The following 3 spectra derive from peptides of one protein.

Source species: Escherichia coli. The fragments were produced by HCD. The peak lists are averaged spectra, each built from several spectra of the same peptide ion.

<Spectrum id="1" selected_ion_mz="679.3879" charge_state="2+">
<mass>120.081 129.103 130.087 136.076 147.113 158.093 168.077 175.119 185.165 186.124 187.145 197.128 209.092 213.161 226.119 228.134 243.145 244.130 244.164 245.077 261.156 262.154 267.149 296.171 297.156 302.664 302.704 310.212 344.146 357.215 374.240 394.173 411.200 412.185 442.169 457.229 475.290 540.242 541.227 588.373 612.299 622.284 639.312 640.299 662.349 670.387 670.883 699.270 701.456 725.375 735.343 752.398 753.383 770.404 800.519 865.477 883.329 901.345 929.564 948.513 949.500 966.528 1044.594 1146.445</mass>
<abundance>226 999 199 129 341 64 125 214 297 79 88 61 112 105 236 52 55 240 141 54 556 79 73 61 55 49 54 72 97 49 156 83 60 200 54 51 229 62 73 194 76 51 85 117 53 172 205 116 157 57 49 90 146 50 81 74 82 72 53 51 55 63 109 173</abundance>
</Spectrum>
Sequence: QGKDEVILTLNK [0.99]
Labelled peaks: 129.103 y1-H2O, 261.156 y2, 147.113 y1, 185.165 internal VI-CO, 244.130 y2-NH3, 475.290 y4, 670.883 precursor-H2O²⁺ 13C, 412.185 b4-NH3, 130.087 y1-NH3, 588.373 y5, 670.387 precursor-H2O²⁺, 701.456 y6, 374.240 y3, 753.383 b7-NH3, 168.077 b2-H2O, 640.299 b6-NH3, 1044.594 y9, 213.161 internal VI, 344.146 internal DEV, 752.398 b7-H2O, 639.312 b6-H2O, 800.519 y7, 186.124 internal GK, 865.477 b8-H2O, 541.227 b5-NH3, 158.093 a2, 966.528 b9-H2O, 540.242 b5-H2O, 296.171 b3-H2O, 411.200 b4-H2O, 297.156 b3-NH3, 243.145 y2-H2O, 245.077 internal DE, 929.564 y8, 228.134 internal LN, 457.229 internal DEVI, 770.404 b7, 357.215 y3-NH3

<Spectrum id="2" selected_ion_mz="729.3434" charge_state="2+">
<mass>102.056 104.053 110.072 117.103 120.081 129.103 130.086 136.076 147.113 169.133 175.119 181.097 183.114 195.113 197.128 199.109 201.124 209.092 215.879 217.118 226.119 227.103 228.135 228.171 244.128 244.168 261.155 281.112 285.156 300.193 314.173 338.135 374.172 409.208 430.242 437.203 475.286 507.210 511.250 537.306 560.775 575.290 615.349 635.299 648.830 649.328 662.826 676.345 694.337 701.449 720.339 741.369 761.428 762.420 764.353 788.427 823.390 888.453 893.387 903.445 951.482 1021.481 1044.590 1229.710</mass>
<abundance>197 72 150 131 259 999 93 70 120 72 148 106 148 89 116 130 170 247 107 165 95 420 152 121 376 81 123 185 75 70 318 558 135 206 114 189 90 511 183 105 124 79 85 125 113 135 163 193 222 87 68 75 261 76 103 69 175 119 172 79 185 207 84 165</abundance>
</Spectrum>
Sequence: Q[Gln->pyro-Glu]PEVKEEKPEFD [0.99]
Labelled peaks: 338.135 b3, 507.210 y4, 120.081 F immonium, 209.092 b2, 694.337 b6, 1021.481 y8, 409.208 a4, 102.056 E immonium, 676.345 b6-H2O, 437.203 b4, 281.112 y2, 951.482 b8, 511.250 y8²⁺, 823.390 b7, 893.387 y7, 662.826 b11²⁺, 374.172 y6-NH3²⁺, 635.299 y5, 560.775 y9²⁺, 181.097 a2, 764.353 y6, 720.339 precursor-H2O²⁺

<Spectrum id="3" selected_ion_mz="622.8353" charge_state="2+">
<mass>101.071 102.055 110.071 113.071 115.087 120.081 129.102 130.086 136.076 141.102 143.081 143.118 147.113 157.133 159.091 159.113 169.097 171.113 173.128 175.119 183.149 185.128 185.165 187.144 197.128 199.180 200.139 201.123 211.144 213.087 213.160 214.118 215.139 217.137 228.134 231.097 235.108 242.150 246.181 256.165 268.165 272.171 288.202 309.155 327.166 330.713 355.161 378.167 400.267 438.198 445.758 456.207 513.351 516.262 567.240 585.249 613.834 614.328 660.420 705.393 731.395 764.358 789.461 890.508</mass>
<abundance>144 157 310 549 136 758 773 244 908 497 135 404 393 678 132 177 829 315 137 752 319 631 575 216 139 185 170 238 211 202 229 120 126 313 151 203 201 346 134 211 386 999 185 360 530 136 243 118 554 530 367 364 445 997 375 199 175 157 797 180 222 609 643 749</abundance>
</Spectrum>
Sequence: Q[Gln->pyro-Glu]GSVTEFLKPR [0.99]
Labelled peaks: 272.171 y2, 660.420 y5, 120.081 F immonium, 175.119 y1, 890.508 y7, 789.461 y6, 400.267 y3, 327.166 a4, 438.198 b5-H2O, 513.351 y4, 567.240 b6-H2O, 445.758 y7²⁺, 456.207 b5, 355.161 b4, 585.249 b6, 613.834 precursor-H2O²⁺, 102.055 E immonium, 614.328 precursor-H2O²⁺ 13C, 330.713 y5²⁺, 378.167 internal TEF

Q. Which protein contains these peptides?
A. DNA-directed RNA polymerase subunit alpha (rpoA, P0A7Z4).

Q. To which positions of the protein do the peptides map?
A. QGSVTEFLKPR (2-12), QGKDEVILTLNK (93-104), QPEVKEEKPEFD (239-250).

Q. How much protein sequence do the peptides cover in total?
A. 11% of the sequence (35 out of 329 residues).